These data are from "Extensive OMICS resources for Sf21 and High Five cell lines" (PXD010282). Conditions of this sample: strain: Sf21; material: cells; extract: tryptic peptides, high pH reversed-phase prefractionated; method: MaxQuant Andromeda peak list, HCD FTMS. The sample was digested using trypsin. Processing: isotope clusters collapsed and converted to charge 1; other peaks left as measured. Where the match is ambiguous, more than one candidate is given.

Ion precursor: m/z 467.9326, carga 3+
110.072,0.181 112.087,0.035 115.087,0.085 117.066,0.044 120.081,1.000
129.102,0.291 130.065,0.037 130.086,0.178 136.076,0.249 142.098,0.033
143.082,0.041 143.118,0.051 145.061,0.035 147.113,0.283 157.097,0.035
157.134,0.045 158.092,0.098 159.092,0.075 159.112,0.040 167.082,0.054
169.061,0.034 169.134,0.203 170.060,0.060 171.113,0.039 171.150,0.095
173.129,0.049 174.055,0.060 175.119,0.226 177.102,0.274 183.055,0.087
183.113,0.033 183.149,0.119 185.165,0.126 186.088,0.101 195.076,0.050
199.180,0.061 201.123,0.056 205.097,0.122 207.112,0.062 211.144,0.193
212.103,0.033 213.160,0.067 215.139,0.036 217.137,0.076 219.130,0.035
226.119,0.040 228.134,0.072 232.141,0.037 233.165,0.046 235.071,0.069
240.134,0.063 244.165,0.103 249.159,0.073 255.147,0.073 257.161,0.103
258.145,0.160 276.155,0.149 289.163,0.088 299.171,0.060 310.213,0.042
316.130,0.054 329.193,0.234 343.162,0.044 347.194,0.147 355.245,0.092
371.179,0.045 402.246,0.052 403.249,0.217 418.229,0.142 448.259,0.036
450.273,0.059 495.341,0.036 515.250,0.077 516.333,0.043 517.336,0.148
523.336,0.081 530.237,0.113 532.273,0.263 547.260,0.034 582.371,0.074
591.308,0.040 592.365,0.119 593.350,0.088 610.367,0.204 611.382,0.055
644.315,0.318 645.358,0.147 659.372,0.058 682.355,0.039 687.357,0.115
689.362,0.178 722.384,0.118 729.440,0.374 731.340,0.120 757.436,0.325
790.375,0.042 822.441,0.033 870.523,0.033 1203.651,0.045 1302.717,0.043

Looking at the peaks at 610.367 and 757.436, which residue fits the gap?
The match is phenylalanine (F): gap 147.069, residue mass 147.068.

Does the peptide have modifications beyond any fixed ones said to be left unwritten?
No.

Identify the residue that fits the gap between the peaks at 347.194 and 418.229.
Taking the difference yields 71.035, in agreement with alanine (A), residue mass 71.037.

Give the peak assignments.
Imm-R-NH3 112.087
Imm-F 120.081
y1-H2O 129.102
y1-NH3 130.086
y1 147.113
a2 171.150
y2-H2O 258.145
y2 276.155
LNA internal 299.171
y3 347.194
b3 355.245
y4 418.229
a5 495.341
y5-NH3 515.250
b5 523.336
y5 532.273
a6 582.371
b6 610.367
y6 645.358
a7 729.440
b7 757.436
b8 870.523
y11 1203.651
y12 1302.717

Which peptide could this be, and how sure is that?
1. VVRPASFLNAAEK | 0.99

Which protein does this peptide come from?
Mitochondrial genome maintenance exonuclease 1 (LOC118267920, A0A9R0EJ71, Spodoptera frugiperda), residues 26 to 38; number of other genes with the same peptide: 1.

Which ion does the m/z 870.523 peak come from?
That peak, m/z 870.523, is b8: the first 8 residues (VVRPASFL), charge 1+.

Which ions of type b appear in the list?
b3, b5, b6, b7 and b8.

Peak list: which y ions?
y1, y2, y3, y4, y5, y6, y11 and y12.